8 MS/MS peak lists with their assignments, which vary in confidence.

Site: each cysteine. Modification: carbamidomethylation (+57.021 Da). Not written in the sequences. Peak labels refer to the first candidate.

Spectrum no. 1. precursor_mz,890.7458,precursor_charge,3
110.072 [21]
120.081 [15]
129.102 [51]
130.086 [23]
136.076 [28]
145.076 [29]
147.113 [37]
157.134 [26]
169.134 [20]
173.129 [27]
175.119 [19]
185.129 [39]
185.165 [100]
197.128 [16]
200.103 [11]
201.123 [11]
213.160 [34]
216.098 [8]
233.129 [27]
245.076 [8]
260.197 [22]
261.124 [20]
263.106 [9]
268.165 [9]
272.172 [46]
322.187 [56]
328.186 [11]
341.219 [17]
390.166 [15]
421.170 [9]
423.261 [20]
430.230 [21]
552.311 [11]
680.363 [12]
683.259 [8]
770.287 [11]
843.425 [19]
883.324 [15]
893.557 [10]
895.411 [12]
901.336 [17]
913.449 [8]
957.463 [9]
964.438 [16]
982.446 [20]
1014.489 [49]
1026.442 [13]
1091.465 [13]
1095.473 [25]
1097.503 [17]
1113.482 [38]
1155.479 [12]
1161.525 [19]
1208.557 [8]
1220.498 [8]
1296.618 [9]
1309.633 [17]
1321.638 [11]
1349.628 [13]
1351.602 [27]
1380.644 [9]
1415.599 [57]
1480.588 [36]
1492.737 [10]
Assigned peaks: 147.113 is y1, 260.197 is y2, 423.261 is y3, 680.363 is y5, 843.425 is y6, 957.463 is y7, 1014.489 is y8, 1161.525 is y9, 213.160 is b2, 328.186 is b3, 895.411 is b8, 982.446 is b9, 1113.482 is b10, 1380.644 is b13, 129.102 is y1-H2O, 130.086 is y1-NH3, 1296.618 is y11-CH4SO, 1492.737 is y13-CH4SO, 964.438 is b9-H2O, 1095.473 is b10-H2O, 185.165 is a2, 169.134 is int(PV-CO), 197.128 is int(PV), 200.103 is int(AQ), 245.076 is int(DE), 268.165 is int(PVA), 421.170 is int(YQE), 110.072 is Imm-H, 136.076 is Imm-Y
Top candidate: LVDEDSVHSMPVAQM(+15.99)GNYQEYLK picked at isotope +1 99%

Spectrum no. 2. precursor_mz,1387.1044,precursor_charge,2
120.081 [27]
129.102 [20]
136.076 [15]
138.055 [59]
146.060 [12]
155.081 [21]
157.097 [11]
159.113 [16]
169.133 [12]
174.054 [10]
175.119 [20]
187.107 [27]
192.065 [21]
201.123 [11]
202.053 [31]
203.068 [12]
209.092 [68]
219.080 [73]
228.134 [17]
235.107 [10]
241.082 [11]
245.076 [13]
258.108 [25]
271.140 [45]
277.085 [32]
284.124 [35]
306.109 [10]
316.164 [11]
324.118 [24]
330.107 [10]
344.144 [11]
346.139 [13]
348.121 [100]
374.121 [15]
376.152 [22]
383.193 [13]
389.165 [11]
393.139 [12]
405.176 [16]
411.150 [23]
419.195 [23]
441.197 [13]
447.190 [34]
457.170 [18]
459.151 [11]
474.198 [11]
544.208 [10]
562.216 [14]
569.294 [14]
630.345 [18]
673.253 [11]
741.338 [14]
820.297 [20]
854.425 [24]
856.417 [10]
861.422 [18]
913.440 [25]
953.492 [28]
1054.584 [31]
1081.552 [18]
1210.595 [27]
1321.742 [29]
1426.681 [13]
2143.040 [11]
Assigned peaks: 209.092 is y1, 324.118 is y2, 411.150 is y3, 219.080 is b2, 348.121 is b3, 447.190 is b4, 562.216 is b5, 820.297 is b7, 306.109 is y2-H2O, 393.139 is y3-H2O, 155.081 is b2-CH4SO, 284.124 is b3-CH4SO, 383.193 is b4-CH4SO, 544.208 is b5-H2O, 673.253 is b6-H2O, 419.195 is a4, 344.144 is int(EVD), 374.121 is int(DEE), 376.152 is int(M(+15.99)EV), 389.165 is int(SVSD), 405.176 is int(QEF), 441.197 is int(PVED), 569.294 is int(PVEDK), 120.081 is Imm-F
Top candidate: AM(+15.99)EVDEEPVEDKGDIVQEFSVSDW(+3.99) 40%

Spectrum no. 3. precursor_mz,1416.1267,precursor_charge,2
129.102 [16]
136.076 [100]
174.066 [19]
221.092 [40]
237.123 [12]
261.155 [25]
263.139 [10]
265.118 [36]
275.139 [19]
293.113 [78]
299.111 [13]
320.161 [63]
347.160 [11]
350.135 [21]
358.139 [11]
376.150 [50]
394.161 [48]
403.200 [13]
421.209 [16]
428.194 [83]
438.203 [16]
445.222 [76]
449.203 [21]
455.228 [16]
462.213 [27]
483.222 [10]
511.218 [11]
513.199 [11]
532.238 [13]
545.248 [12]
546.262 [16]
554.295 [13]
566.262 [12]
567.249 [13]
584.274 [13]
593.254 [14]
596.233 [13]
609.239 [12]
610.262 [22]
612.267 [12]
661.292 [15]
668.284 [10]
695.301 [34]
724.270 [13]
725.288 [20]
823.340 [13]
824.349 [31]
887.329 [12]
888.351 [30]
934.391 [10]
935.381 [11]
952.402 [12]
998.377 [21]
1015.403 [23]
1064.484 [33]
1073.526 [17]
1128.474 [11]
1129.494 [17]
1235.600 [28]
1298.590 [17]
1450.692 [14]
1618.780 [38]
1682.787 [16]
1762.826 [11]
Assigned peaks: 261.155 is y2, 610.262 is y4, 725.288 is y5, 888.351 is y6, 1129.494 is y8, 1682.787 is y14, 221.092 is b2, 320.161 is b3, 483.222 is b4, 612.267 is b5, 129.102 is y1-H2O, 695.301 is b6-H2O, 455.228 is a4, 584.274 is a5, 350.135 is int(YEG), 376.150 is int(YET-H2O), 394.161 is int(YET), 449.203 is int(GVYE), 554.295 is int(PASQGI), 136.076 is Imm-Y
Top candidate: YGVYETYEGSPASQGILQYDMW(+31.99)NK 30%; YGVYETYEGSPASQGILQYDM(+31.99)WNK 10%

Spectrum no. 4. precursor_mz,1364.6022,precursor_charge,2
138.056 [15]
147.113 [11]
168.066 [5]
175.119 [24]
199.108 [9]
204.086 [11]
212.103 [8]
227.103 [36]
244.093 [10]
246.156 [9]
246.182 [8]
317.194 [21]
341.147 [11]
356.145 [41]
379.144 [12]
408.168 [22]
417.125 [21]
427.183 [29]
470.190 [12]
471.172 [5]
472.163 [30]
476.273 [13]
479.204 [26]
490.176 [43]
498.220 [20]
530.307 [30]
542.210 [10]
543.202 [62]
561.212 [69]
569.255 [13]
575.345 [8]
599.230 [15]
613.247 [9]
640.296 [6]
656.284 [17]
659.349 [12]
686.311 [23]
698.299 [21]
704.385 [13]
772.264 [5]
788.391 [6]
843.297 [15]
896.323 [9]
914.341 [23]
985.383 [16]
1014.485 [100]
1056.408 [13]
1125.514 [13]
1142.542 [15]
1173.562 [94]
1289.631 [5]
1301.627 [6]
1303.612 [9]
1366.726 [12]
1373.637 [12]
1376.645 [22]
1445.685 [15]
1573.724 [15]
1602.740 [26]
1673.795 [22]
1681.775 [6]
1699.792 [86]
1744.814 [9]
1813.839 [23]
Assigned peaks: 147.113 is y1, 246.182 is y2, 476.273 is y4, 575.345 is y5, 704.385 is y6, 1173.562 is y10, 1373.637 is y12, 1573.724 is y14, 417.125 is b4, 772.264 is b7, 843.297 is b8, 914.341 is b9, 985.383 is b10, 1056.408 is b11, 896.323 is b9-H2O, 341.147 is int(EPN), 356.145 is int(PEE), 427.183 is int(PEEA), 470.190 is int(EPNE), 471.172 is int(EDPE), 498.220 is int(PEEAA), 569.255 is int(PEEAAA), 599.230 is int(PNEEE), 698.299 is int(PNEEEV)
Top candidate: N(+0.98)GEDPEEAAAAVEAAEPNEEEVTEVK 95%

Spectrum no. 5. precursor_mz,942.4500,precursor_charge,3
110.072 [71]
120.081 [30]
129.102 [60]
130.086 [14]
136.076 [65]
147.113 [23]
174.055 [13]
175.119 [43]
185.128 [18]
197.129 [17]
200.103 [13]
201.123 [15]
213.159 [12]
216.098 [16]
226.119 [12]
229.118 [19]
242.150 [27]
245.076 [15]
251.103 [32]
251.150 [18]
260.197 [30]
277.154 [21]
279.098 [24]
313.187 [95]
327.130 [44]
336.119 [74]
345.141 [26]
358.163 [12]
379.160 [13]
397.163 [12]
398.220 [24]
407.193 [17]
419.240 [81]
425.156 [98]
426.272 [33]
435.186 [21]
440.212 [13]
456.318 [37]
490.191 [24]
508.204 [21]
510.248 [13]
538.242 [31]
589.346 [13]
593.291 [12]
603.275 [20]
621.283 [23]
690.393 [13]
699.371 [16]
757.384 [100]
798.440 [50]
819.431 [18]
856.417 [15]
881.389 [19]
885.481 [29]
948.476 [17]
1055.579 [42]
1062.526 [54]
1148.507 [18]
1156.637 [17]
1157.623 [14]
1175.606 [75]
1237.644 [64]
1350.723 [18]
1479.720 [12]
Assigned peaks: 175.119 is y1, 757.384 is y6, 885.481 is y7, 1055.579 is y9, 1156.637 is y10, 1479.720 is y12, 327.130 is int(TDQ-H2O), 345.141 is int(TDQ), 110.072 is Imm-H, 120.081 is Imm-F, 136.076 is Imm-Y
Top candidate: WN(+0.98)HITDQIGMFCYTGLKPEQVER picked at isotope +2 60%; WNHITDQIGMFCYTGLKPEQVER picked at isotope +3 15%; WNHITDQ(+0.98)IGMFCYTGLKPEQVER picked at isotope +2 10%
Organism: Spodoptera frugiperda

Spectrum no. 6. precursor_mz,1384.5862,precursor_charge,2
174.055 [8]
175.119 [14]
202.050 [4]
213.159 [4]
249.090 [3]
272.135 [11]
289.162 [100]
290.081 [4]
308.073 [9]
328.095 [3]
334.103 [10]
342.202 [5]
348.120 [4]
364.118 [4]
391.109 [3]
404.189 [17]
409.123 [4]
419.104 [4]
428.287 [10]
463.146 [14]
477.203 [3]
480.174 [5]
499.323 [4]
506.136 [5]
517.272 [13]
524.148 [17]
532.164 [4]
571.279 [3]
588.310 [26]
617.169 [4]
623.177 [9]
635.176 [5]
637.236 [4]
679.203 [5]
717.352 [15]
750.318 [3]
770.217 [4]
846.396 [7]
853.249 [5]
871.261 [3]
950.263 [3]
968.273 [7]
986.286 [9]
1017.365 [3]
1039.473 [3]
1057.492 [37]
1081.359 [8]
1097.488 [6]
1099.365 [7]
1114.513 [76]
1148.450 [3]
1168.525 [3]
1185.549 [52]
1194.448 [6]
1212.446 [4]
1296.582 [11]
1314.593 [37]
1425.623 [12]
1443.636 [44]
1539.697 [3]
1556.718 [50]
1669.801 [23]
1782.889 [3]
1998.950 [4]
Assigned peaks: 175.119 is y1, 289.162 is y2, 404.189 is y3, 517.272 is y4, 588.310 is y5, 717.352 is y6, 846.396 is y7, 1057.492 is y9, 1114.513 is y10, 1185.549 is y11, 1314.593 is y12, 1443.636 is y13, 1556.718 is y14, 1669.801 is y15, 1782.889 is y16, 1998.950 is y18, 334.103 is b2, 463.146 is b3, 623.177 is b4, 770.217 is b5, 871.261 is b6, 986.286 is b7, 1099.365 is b8, 1212.446 is b9, 272.135 is y2-NH3, 571.279 is y5-NH3, 1039.473 is y9-H2O, 1097.488 is y10-NH3, 1168.525 is y11-NH3, 1296.582 is y12-H2O, 1425.623 is y13-H2O, 1539.697 is y14-NH3, 853.249 is b6-H2O, 968.273 is b7-H2O, 1081.359 is b8-H2O, 1148.450 is b9-CH4SO, 1194.448 is b9-H2O, 249.090 is int(M(+15.99)T), 290.081 is int(EC), 308.073 is int(CM(+15.99)), 342.202 is int(DLL), 348.120 is int(W(+31.99)E), 364.118 is int(M(+15.99)TD), 391.109 is int(CM(+15.99)T-H2O), 409.123 is int(CM(+15.99)T), 477.203 is int(M(+15.99)TDL), 524.148 is int(CM(+15.99)TD)
Top candidate: DW(+31.99)ECM(+15.99)TDLLLEEAGPNEEALDNR 90%

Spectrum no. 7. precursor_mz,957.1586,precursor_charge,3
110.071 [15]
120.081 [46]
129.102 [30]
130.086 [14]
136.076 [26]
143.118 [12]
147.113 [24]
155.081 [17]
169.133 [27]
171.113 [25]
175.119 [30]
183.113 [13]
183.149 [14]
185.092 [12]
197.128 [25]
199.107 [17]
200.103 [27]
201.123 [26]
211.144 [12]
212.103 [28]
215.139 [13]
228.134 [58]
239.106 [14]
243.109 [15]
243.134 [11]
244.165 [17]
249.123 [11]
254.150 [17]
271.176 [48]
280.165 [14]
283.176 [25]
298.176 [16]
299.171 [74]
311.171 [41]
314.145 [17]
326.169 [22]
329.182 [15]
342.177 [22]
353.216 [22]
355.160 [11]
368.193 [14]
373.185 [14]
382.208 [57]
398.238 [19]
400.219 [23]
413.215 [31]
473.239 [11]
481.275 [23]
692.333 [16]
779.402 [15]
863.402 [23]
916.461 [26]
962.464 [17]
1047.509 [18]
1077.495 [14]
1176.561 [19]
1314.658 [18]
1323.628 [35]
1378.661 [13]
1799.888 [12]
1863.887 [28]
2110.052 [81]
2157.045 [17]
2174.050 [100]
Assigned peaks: 147.113 is y1, 779.402 is y7, 916.461 is y8, 1047.509 is y9, 1378.661 is y12, 1863.887 is y17, 2174.050 is y21, 171.113 is b2, 228.134 is b3, 299.171 is b4, 398.238 is b5, 129.102 is y1-H2O, 130.086 is y1-NH3, 201.123 is y2-NH3, 271.176 is y3-H2O, 400.219 is y4-NH3, 1314.658 is y12-CH4SO, 1799.888 is y17-CH4SO, 2110.052 is y21-CH4SO, 481.275 is b6-H2O, 143.118 is a2, 200.103 is int(AGA), 212.103 is int(PGG), 254.150 is int(VPG), 280.165 is int(VTP-H2O), 298.176 is int(VTP), 311.171 is int(VPGG), 329.182 is int(GAVT), 368.193 is int(PGGVG), 110.071 is Imm-H, 120.081 is Imm-F
Top candidate: VAGAVTPVPGGVGPMTVAM(+15.99)LMHNTFQAAK picked at isotope +1 75%; VAGAVTPVPGGVGPMTVAMLM(+15.99)HNTFQAAK picked at isotope +1 15%
Organism: Spodoptera frugiperda

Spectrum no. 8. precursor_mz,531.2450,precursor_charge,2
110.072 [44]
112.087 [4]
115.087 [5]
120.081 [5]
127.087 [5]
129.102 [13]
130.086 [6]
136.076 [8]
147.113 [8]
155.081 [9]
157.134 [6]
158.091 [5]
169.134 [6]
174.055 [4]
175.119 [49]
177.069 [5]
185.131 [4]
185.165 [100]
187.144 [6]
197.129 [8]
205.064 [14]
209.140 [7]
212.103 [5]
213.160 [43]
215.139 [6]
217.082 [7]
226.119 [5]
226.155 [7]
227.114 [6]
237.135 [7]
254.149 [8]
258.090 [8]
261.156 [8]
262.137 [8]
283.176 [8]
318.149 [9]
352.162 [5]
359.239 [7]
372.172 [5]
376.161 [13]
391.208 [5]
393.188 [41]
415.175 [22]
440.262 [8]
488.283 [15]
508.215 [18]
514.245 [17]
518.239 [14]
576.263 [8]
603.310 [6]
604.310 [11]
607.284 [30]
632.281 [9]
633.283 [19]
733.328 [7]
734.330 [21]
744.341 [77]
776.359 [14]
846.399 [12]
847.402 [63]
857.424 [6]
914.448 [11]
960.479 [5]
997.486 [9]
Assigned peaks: 175.119 is y1, 393.188 is y2, 508.215 is y3, 607.284 is y4, 744.341 is y5, 857.424 is y6, 914.448 is y7, 205.064 is b2, 318.149 is b3, 158.091 is y1-NH3, 376.161 is y2-NH3, 254.149 is b3-CH4SO, 391.208 is b4-CH4SO, 177.069 is a2, 352.162 is int(HVD), 110.072 is Imm-H, 112.087 is Imm-R-NH3
Top candidate: M(+15.99)GIHVDW(+31.99)R 90%

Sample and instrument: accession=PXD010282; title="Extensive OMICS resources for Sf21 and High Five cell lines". Species in the dataset: Spodoptera frugiperda and Trichoplusia ni. Cleavage enzyme: trypsin. Fragments with a clear isotope pattern were recalculated as singly charged ions.